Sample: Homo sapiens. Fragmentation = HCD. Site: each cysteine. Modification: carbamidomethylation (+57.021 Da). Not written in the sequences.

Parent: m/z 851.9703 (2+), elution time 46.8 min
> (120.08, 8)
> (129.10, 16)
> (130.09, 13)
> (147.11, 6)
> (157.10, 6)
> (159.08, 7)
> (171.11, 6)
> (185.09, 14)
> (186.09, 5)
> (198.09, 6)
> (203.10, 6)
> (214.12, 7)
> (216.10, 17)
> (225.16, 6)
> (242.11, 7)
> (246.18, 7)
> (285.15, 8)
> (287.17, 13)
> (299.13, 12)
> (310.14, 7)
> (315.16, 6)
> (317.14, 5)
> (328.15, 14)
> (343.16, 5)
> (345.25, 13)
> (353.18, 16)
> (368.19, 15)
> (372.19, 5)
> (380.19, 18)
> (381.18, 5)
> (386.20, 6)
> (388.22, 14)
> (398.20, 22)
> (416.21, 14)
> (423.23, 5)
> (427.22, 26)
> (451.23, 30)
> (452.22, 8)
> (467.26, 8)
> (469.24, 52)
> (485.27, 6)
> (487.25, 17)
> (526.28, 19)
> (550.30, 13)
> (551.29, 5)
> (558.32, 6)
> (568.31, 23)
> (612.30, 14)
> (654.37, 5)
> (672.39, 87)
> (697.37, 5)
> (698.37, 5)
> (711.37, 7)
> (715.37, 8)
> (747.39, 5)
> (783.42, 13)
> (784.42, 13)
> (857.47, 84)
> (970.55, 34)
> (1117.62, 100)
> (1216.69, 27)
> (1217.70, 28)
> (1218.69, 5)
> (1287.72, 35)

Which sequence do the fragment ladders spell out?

Precursor record: m/z 851.9703 | charge 2+ | neutral mass 1701.926 Da.

y series from the C-terminal end, starting value H2O + H+ (19.018):
y1 147.11: +128.09 = K
y2 246.18: +99.07 = V
y3 345.25: +99.07 = V
y ion 672.39: +327.14 = a gap of unknown composition
y ion 857.47: +185.08 = perhaps A + N, or G + Q (order unknown)
y ion 970.55: +113.08 = L/I
y ion 1117.62: +147.07 = F
y ion 1216.69: +99.07 = V
y ion 1287.72: +71.03 = A
Last y ion to MH+: 415.21 = a gap of unknown composition

Start at 1.007 (a proton) and follow the b series from the N-terminus:
b2 203.10: +202.09 = perhaps A + M, or T + T (order unknown)
b ion 317.14: +114.04 = a mass that would fit N, or G + G
b ion 416.21: +99.07 = V
b ion 487.25: +71.04 = A

The steps fix [gap 202.09][gap 114.04]VAVFL[gap 185.08][gap 327.14]VVK, where a mass stands for residues that they leave open. I and L are not distinguished.

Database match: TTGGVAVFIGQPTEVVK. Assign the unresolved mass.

Gap 202.09 -> TT (202.095)
Gap 114.04 -> GG (114.043)
Gap 185.08 -> GQ (185.080)
Gap 327.14 -> PTE (327.143)
Its calculated mass is 1701.930 Da, and the precursor gives 1701.926.

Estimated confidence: high, 99%
Labelled peaks: 120.08 immonium F, 129.10 y1-H2O+, 130.09 y1-NH3+, 147.11 y1+, 157.10 int(GV), 159.08 int(TG), 171.11 int(VA), 185.09 b2-H2O+, 186.09 int(GQ), 198.09 int(TGG-H2O), 203.10 b2+, 214.12 int(GGV), 216.10 int(TGG), 242.11 b3-H2O+, 246.18 y2+, 285.15 int(GGVA), 299.13 b4-H2O+, 310.14 int(PTE-H2O), 315.16 int(TGGV), 317.14 b4+, 328.15 int(PTE), 345.25 y3+, 388.22 a5+, 398.20 b5-H2O+, 416.21 b5+, 427.22 int(PTEV), 469.24 b6-H2O+, 487.25 b6+, 526.28 int(PTEVV), 568.31 b7-H2O+, 672.39 y6+, 715.37 b8-H2O+, 783.42 y7-NH3+, 857.47 y8+, 970.55 y9+, 1117.62 y10+, 1216.69 y11+, 1217.70 y11+ iso1, 1287.72 y12+